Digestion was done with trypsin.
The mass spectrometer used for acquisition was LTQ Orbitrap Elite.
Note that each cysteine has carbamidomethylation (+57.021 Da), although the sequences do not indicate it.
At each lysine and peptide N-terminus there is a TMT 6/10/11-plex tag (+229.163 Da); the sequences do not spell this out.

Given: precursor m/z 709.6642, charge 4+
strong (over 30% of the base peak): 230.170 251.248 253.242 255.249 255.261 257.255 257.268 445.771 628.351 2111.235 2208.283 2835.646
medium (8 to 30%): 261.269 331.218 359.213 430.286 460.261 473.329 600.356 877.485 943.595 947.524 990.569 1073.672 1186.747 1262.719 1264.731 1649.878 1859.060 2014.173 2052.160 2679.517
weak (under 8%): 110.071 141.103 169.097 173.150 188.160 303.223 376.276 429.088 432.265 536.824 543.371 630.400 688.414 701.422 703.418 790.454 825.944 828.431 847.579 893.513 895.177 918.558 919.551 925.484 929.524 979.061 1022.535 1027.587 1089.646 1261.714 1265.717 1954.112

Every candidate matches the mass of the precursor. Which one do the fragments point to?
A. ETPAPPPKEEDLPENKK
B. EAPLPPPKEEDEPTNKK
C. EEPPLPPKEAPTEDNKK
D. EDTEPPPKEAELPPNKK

A, which is ETPAPPPKEEDLPENKK. For the b and y ions, the match counts are 11 for A, 3 for B, 3 for C and 3 for D.

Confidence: confident, 99%
Peak labels: y1 = 376.276; y3 = 847.579; y5 = 1073.672; y6 = 1186.747; y11 = 2014.173; y12 = 2111.235; y13 = 2208.283; b1 = 359.213; b2 = 460.261; b4 = 628.351; b11 = 1649.878; a1 = 331.218; a2 = 432.265; a4 = 600.356; parent = 2835.646; int PKEED = 828.431; int PPKEED = 925.484; tag ion = 230.170